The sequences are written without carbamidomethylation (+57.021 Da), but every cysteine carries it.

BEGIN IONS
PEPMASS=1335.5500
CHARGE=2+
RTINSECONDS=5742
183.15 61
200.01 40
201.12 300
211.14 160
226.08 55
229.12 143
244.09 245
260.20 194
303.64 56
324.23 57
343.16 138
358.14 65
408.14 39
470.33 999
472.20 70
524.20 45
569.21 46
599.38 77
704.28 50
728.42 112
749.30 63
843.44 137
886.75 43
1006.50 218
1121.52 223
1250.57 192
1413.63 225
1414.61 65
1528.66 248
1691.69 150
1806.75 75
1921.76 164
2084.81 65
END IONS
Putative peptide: DLNENYDDYDYEDYDEEPIIK [confident]
PTMs: none; Calculated mass: 2669.0817 Da; Matched intensity: 90%; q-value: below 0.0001; Stretches of unproven order: D1-L2, D8-Y9, P18-I19, I20-K21
Interpreted peaks:
- 260.20: y2
- 470.33: y4
- 599.38: y5
- 728.42: y6
- 843.44: y7
- 1006.50: y8
- 1121.52: y9
- 1250.57: y10
- 1413.63: y11
- 1528.66: y12
- 1806.75: y14
- 1921.76: y15
- 2084.81: y16
- 229.12: b2
- 343.16: b3
- 472.20: b4
- 749.30: b6
- 569.21: b5-NH3
- 201.12: a2
- 183.15: int. PI-CO
- 211.14: int. PI
- 226.08: int. NE-H2O
- 244.09: int. NE
- 324.23: int. PII
- 358.14: int. NEN

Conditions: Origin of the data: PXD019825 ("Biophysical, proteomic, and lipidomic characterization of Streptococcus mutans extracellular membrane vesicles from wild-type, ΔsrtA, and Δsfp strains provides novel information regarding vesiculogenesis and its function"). Biological source: Streptococcus mutans serotype C. Sample conditions: material: cytoplasmic membrane; medium: Terleckyj defined medium; genotype: srtA deletion. The sample was digested using trypsin. Acquired on Q Exactive HF.